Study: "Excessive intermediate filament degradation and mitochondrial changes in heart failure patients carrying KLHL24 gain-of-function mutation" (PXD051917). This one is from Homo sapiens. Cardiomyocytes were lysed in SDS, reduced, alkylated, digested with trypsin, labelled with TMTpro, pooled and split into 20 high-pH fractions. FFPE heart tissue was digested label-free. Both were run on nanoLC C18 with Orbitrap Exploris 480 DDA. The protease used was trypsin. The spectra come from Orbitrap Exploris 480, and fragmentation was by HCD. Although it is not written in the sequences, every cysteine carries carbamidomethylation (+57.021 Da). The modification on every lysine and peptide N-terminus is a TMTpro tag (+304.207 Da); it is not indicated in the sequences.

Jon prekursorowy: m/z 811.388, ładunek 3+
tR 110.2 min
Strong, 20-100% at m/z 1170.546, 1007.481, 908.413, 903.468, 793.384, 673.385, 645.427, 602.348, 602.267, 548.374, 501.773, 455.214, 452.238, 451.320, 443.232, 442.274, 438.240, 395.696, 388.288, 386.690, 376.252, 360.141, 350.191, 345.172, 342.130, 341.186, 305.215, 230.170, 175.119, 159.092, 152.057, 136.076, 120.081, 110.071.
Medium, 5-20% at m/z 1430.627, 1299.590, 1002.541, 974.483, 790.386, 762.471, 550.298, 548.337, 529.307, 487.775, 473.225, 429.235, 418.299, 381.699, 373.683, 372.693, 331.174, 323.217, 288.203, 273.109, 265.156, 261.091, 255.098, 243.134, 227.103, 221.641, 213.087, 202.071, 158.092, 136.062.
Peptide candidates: {"HSCTLVMEYVDGGELFDR": "firm"}
Formula: C99[13C]7H163N25[15N]2O34S2 | Monoisotopic mass: 2431.1473 Da | Bonds covered: 13 of 17 | Protein: Myosin light chain kinase 3 (MYLK3, Q32MK0) | Residues: 583-600 | Protein's organism: Homo sapiens | Measured neutral mass: 2431.142 Da | Residues whose order the peaks leave open: G12-E14, L15-D17
Peak identities:
386.69: b4-H2O 2+
175.12: y1
793.38: y7
395.70: b4 2+
120.08: imm. F
136.08: imm. Y
452.24: b5 2+
305.22: intact tag
908.41: y8
443.23: b5-H2O 2+
501.77: b6 2+
1007.48: y9
345.17: b3 2+
442.27: b1
110.07: imm. H
903.47: b5
1170.55: y10
1430.63: y12
243.13: internal EL
790.39: b4
265.16: b2 2+
550.30: y4
261.09: internal ME
529.31: b2
1299.59: y11
158.09: y1-NH3
221.64: b1 2+
1002.54: b6